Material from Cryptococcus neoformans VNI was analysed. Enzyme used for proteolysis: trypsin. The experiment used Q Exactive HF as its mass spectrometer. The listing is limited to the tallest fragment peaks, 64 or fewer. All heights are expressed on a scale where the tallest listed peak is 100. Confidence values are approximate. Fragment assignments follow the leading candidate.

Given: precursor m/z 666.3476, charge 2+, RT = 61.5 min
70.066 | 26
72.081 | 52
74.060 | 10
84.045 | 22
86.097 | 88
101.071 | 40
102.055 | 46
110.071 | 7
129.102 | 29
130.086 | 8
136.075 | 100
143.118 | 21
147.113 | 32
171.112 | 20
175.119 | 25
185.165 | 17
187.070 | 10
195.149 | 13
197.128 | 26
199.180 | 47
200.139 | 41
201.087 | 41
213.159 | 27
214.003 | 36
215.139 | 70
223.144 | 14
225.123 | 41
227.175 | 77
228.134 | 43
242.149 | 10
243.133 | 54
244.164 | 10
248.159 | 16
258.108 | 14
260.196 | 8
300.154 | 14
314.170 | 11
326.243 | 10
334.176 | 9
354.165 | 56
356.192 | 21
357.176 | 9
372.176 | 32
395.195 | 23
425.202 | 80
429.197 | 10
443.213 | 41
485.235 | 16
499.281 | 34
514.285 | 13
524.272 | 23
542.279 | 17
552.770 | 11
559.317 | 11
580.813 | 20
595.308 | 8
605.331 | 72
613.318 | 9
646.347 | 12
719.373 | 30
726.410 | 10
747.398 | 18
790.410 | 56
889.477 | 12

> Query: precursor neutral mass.
Taking the proton mass 1.00728 off the m/z and then multiplying by 2 gives 1330.681 Da.

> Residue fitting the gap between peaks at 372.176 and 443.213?
The gap equals 71.037 and corresponds to alanine (A), which has a residue mass of 71.037.

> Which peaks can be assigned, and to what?
mz,ion
147.113,y1
248.159,y2
395.195,y3
605.331,y5
719.373,y6
790.410,y7
889.477,y8
243.133,b2
372.176,b3
443.213,b4
542.279,b5
613.318,b6
129.102,y1-H2O
130.086,y1-NH3
726.410,y7-CH4SO
225.123,b2-H2O
354.165,b3-H2O
425.202,b4-H2O
524.272,b5-H2O
595.308,b6-H2O
102.055,a1
215.139,a2
514.285,a5
143.118,internal AV-CO
171.112,internal AV
201.087,internal EA
242.149,internal AVA
300.154,internal EAV
314.170,internal LEA
356.192,internal AVAN
70.066,imm P
72.081,imm V
74.060,imm T
84.045,imm E-H2O
86.097,imm L/I

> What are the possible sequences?
#1 ELEAVANPIM[+15.9949]TK - 99%